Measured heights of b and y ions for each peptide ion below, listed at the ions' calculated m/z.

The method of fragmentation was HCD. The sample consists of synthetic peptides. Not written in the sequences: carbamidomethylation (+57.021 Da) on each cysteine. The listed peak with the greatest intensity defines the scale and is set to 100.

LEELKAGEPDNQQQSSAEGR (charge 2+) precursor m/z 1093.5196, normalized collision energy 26
232.140 18 y2
243.134 12 b2
361.183 8 y3
372.177 34 b3
432.220 4 y4
485.261 26 b4
519.252 7 y5
606.284 14 y6
613.356 13 b5
684.393 41 b6
734.343 11 y7
741.414 9 b7
851.393 23 y16(2+)
862.401 7 y8
870.457 72 b8
907.935 22 y17(2+)
972.456 20 y18(2+)
990.460 7 y9
1036.978 3 y19(2+)
1082.536 26 b10
1104.503 39 y10
1196.579 5 b11
1219.530 2 y11
1316.583 100 y12
1445.625 9 y13
1452.697 5 b13
1502.647 48 y14
1573.684 46 y15
1580.755 4 b14
1701.779 4 y16
1954.899 5 b18

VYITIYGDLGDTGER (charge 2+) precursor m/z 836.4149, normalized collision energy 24
175.119 3 y1
263.139 35 b2
361.183 1 y3
376.223 10 b3
462.231 6 y4
477.271 19 b4
541.741 3 y10(2+)
577.258 4 y5
590.355 10 b5
598.283 3 y11(2+)
634.279 18 y6
648.807 3 y12(2+)
705.349 3 y13(2+)
747.363 10 y7
753.418 3 b6
786.881 1 y14(2+)
862.390 9 y8
919.412 58 y9
925.467 3 b8
1082.475 100 y10
1195.559 27 y11
1296.607 37 y12
1409.691 11 y13

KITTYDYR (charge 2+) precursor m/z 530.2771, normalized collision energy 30
175.119 6 y1
242.186 8 b2
338.182 100 y2
343.234 2 b3
453.209 9 y3
607.345 1 b5
616.273 7 y4
717.320 9 y5
722.372 13 b6
818.368 68 y6
931.452 26 y7

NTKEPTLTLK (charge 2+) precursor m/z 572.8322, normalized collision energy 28
147.113 20 y1
216.098 27 b2
260.197 14 y2
344.193 10 b3
361.245 11 y3
443.237 4 b8(2+)
465.287 66 y8(2+)
473.235 35 b4
474.329 1 y4
515.811 40 y9(2+)
575.376 3 y5
672.429 100 y6
784.420 6 b7
801.472 81 y7
885.468 11 b8
929.567 56 y8
998.552 9 b9
1030.614 2 y9

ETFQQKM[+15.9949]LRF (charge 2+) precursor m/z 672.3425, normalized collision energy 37
166.086 28 y1
231.098 69 b2
322.187 51 y2
435.271 69 y3
483.763 17 y7(2+)
506.225 16 b4
557.297 29 y8(2+)
582.307 66 y4
589.803 22 b9(2+)
607.821 16 y9(2+)
634.283 6 b5
710.402 86 y5
838.460 100 y6
966.519 52 y7
1113.587 26 y8

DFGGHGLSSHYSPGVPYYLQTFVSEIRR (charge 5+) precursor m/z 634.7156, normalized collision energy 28
175.119 10 y1
222.656 1 y3(2+)
263.103 1 b2
330.693 2 y5(2+)
380.227 3 y6(2+)
444.304 2 y3
453.761 4 y7(2+)
471.261 1 y11(3+)
498.220 9 b10(2+)
504.285 21 y8(2+)
514.204 4 b5
532.579 3 b16(3+)
557.967 52 y13(3+)
568.315 45 y9(2+)
579.752 11 b11(2+)
623.268 35 b12(2+)
624.857 55 y10(2+)
660.379 2 y5
671.358 3 y17(3+)
671.794 2 b13(2+)
684.310 3 b7
700.305 74 b14(2+)
706.388 100 y11(2+)
749.839 51 b15(2+)
787.920 52 y12(2+)
836.446 51 y13(2+)
858.374 2 b9
866.408 5 b24(3+)
879.897 8 b17(2+)
961.429 2 b18(2+)
995.433 5 b10
1006.534 2 y17(2+)
1007.563 2 y8
1158.496 5 b11
1245.528 8 b12
1498.671 3 b15